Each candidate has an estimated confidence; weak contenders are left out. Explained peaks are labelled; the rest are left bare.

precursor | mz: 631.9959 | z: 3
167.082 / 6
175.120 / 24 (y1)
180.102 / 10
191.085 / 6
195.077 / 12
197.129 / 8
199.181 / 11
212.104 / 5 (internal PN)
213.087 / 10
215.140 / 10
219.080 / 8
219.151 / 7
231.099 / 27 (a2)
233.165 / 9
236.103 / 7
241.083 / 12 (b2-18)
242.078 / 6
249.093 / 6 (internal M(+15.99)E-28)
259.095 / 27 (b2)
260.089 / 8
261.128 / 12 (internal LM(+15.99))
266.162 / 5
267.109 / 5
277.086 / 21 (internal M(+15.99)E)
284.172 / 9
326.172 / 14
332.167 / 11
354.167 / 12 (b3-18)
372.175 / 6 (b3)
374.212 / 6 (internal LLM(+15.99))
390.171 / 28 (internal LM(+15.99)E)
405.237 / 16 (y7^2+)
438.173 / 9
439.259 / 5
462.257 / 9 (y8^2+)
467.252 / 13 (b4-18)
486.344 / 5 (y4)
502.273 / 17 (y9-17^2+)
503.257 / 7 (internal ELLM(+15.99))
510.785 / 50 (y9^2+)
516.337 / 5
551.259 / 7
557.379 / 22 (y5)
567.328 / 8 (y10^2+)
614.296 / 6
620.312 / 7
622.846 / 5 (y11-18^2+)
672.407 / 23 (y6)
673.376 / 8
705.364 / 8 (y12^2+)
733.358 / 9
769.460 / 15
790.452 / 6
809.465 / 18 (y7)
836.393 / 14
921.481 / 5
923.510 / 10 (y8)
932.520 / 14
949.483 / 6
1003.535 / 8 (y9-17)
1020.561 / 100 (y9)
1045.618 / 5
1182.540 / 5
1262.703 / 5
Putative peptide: EELLM(+15.99)EIPNHDALVVR [confident]
Formula: C82H136N22O27S; Monoisotopic mass: 1892.9666 Da; Matched intensity: 64%; Backbone bonds with an ion: 11 of 15; Observed mass: 1892.966 Da
Looks chimeric with: DNAHLLDGLLPEHEKDAFLDHK/4 at m/z 632.57, with y2 284.172, b4 438.173, b5 551.259, b8 836.393, b9 949.483

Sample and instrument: Sample origin: Bombyx mori. The sample: material: whole animal; time: pupa, day 3 post-pupation; stage: pupa. Cleavage enzyme: trypsin. Precursors were fragmented using HCD; instrument: Orbitrap Exploris 480.